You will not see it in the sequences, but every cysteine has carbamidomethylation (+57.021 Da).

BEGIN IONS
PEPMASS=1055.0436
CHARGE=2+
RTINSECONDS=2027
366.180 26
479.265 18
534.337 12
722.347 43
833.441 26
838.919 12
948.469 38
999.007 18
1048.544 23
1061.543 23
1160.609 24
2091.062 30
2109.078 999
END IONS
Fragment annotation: 833.44 is y8; 948.47 is y9 +D; 1061.54 is y10 +I; 1160.61 is y11 +V; 366.18 is b3 +LHD; 479.27 is b4 +L; 722.35 is b6 +QD; 1048.54 is b10; 2109.08 is p
Proposed peptide: LHDLQDGAVVIDGQDVSTVK - strong, 90%
Modifications: none
Molecular formula: C90H149N25O33
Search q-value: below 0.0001
From protein: Multidrug resistance ABC transporter, ATP-binding and permease components (CCNA_03533, A0A0H3CF72)
Observed mass: 2108.073 Da
Order not shown by the fragments: L1-D3, Q5-D6, G7-V9, G13-K20

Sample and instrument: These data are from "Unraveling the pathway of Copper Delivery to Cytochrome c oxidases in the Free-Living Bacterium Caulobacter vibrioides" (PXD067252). Sample organism: Caulobacter vibrioides NA1000. The sample: strain: NA1000; material: whole cells. The protease used was trypsin. MS instrument: timsTOF Pro.